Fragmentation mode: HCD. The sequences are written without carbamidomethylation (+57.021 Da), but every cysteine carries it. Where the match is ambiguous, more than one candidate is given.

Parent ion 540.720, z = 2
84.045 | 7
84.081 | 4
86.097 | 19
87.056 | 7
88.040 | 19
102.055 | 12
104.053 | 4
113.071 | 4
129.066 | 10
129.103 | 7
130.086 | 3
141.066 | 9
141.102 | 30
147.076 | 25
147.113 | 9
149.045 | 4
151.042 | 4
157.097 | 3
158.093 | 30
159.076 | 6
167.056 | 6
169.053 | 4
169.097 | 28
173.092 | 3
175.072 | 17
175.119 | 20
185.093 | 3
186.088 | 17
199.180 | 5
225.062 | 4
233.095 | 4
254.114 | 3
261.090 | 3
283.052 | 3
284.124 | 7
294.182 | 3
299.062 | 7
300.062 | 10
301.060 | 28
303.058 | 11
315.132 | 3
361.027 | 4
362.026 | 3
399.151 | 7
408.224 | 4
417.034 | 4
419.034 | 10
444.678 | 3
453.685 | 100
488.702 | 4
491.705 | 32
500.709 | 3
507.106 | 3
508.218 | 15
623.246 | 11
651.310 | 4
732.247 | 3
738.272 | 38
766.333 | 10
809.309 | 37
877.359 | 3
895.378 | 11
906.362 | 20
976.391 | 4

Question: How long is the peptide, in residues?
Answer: 10 amino acid residues.

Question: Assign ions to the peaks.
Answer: 175.119 y1+ | 508.218 y4+ | 623.246 y5+ | 738.272 y6+ | 809.309 y7+ | 906.362 y8+ | 453.685 y8++ | 175.072 b2+ | 158.093 y1-NH3+ | 444.678 y8-H2O++ | 254.114 b3-H2O+ | 147.076 a2+ | 141.102 internal-PA-CO | 157.097 internal-SP-CO | 169.097 internal-PA | 185.093 internal-SP | 284.124 internal-PAD | 399.151 internal-PADD | 88.040 imm(D) | 104.053 imm(M)

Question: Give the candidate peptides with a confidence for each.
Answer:
#1 SSPADDSMDR, good

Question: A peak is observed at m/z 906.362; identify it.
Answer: The peak at m/z 906.362 is assigned to y8+, which represents the last 8 residues (PADDSMDR), charge 1+.